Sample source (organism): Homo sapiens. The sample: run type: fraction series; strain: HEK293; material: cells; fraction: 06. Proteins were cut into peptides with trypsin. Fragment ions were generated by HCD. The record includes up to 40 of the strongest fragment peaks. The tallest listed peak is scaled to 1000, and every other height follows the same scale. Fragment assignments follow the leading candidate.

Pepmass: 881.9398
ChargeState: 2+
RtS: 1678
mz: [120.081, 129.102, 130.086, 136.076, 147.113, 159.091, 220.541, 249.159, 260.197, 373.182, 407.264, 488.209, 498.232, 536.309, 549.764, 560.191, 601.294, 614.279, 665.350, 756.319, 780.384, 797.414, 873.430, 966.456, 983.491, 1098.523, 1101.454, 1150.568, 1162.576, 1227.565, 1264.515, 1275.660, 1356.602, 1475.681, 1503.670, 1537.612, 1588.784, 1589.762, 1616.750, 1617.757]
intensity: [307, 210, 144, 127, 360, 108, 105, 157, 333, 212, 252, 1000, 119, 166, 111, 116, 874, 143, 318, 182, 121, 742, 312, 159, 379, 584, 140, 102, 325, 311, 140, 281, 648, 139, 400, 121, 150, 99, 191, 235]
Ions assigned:
147.113	y1 +K
260.197	y2 +L
407.264	y3 +F
536.309	y4 +E
665.350	y5 +Q[+0.9840]
780.384	y6 +D
966.456	y7 +W
1162.576	y9 +PV
1275.660	y10 +I
373.182	b3 +RTD
488.209	b4 +D
601.294	b5 +I
797.414	b7 +PV
983.491	b8 +W
1098.523	b9 +D
549.764	b9++
1227.565	b10 +Q[+0.9840]
614.279	b10++
1356.602	b11 +E
1503.670	b12 +F
1616.750	b13 +L
129.102	y1-H2O
130.086	y1-NH3
1475.681	a12
873.430	precursor-NH3++
498.232	internal PVWD
756.319	internal PVWDQ[+0.9840]E
120.081	imm F
159.091	imm W
1617.757	b13 M+1
Assignment: RTDDIPVWDQ[+0.9840]EFLK (0.99)
Modified residues: deamidation on Q10 | Formula: C80H119N19O26 | Precursor error: +4.4 ppm | Cleavages seen: 10 of 13 | Protein match: S-phase kinase-associated protein 1 (SKP1, P63208) | Position in protein: 81-94 | Species: Homo sapiens | Observed mass: 1761.865 Da